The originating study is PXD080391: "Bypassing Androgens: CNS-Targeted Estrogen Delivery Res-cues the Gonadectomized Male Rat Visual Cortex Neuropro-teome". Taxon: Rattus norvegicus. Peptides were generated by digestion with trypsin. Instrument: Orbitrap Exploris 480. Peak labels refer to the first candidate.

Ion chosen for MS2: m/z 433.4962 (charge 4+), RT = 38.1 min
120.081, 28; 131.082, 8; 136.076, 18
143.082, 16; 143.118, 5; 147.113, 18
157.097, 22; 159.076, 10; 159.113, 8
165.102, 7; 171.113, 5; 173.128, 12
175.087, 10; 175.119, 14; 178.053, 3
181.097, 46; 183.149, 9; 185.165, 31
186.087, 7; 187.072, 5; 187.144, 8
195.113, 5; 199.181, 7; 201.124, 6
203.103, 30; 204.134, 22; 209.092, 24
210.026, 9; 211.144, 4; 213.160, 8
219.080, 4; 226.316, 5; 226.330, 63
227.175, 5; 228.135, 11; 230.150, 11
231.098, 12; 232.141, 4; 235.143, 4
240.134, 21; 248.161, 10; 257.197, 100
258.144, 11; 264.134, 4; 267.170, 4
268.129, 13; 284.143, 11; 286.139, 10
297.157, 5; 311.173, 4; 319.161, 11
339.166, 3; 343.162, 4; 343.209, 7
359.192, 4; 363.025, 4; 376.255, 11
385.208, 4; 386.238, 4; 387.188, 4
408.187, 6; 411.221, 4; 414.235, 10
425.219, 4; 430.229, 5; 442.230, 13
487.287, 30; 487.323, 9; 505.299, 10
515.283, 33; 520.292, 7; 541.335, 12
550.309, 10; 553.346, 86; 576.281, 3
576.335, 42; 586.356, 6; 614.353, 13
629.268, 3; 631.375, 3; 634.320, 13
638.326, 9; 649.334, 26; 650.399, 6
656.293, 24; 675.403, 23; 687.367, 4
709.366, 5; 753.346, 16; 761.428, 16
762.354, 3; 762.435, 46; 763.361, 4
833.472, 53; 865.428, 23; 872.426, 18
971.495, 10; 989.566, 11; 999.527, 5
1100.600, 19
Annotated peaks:
y1+	147.113
y2+	248.161
y3+	376.255
y4+	505.299
y5+	576.335
y6+	675.403
y7+	762.435
y8+	833.472
y10+	989.566
b2+	230.150
b3+	359.192
b5+	515.283
b5++	258.144
b6+	614.353
y4-H2O+	487.287
y11-NH3+	1100.600
y11-H2O++	550.309
a6+	586.356
int GVA	228.135
int EGV-H2O	268.129
int EGV	286.139
int EGVV	385.208
int SVAE	387.188
int KEGV	414.235
int AEKT	430.229
Plausible peptides:
#1 TKEGVVQGVASVAEKTK: near certain, 99%
PTMs: none
Molecular formula: C74H131N21O26
Theoretical neutral mass: 1729.9574 Da
Intensity explained: 29%
Bond coverage: 13 of 16
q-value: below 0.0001
From protein: Beta-synuclein (Sncb, Q63754)
Location: 44-60
Taxon: Rattus norvegicus
Measured neutral mass: 1729.956 Da
Order not fixed by the main ion series: T1-K2, G4-V5, G8-V9